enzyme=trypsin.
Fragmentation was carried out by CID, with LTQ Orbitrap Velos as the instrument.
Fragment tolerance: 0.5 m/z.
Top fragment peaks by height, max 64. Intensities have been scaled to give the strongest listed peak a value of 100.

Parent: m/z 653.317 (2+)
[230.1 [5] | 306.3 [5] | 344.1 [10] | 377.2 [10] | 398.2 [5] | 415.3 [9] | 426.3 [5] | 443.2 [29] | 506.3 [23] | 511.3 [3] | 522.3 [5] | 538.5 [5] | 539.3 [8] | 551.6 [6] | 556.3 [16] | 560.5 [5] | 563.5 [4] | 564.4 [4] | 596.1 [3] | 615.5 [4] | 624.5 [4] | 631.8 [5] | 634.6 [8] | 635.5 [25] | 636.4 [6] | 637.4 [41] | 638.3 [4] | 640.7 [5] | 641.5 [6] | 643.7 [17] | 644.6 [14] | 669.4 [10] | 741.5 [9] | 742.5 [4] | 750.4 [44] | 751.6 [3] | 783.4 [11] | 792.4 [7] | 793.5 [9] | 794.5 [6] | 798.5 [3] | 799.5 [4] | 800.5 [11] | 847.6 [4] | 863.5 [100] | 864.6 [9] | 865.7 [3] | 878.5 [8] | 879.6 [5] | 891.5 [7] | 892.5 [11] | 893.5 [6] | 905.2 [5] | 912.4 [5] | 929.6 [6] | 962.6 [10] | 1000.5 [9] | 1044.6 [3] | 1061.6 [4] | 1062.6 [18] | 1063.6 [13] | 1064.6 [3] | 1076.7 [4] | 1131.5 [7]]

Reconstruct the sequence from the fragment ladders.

The precursor at m/z 653.317 with charge 2+ has a neutral mass of 1304.619 Da.

The y series is read from the C-terminus and starts from water plus a proton (19.018):
y2 306.3: +287.3 = tentatively M + R, or T + W, order unknown
y3 377.2: +70.9 = A
y4 506.3: +129.1 = E
y5 637.4: +131.1 = M
y6 750.4: +113.0 = L/I
y7 863.5: +113.1 = L/I
y8 962.6: +99.1 = V
y9 1076.7: +114.1 = N
Difference between MH+ and the last y ion: 228.9 = tentatively D + N, or K/Q + T, order unknown

We read the b series from the N-terminus, starting from a proton (1.007):
b2 230.1: +229.1 = tentatively D + N, or K/Q + T, order unknown
b3 344.1: +114.0 = N
b4 443.2: +99.1 = V
b5 556.3: +113.1 = L/I
b6 669.4: +113.1 = L/I
b7 800.5: +131.1 = M
b8 929.6: +129.1 = E
b9 1000.5: +70.9 = A
b10 1131.5: +131.0 = M
Remainder from the last b ion to MH+ minus water: 156.1 = R

That gives (229.1 Da)NVLLMEAMR; these steps do not settle the rest. Any L could be I.

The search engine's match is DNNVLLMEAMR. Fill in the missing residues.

Gap 229.1 -> DN (229.070)
Peptide mass: 1304.622 Da (calculated).

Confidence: 99%
What each peak is:
230.1: b2+
306.3: y2+
344.1: b3+
377.2: y3+
415.3: a4+
426.3: b4-NH3+
443.2: b4+
506.3: y4+
539.3: b5-NH3+
556.3: b5+
637.4: y5+
638.3: y5+ M+1
669.4: b6+
750.4: y6+
751.6: y6+ M+1
783.4: b7-NH3+
800.5: b7+
863.5: y7+
864.6: y7+ M+1
912.4: b8-NH3+
929.6: b8+
962.6: y8+
1000.5: b9+
1076.7: y9+
1131.5: b10+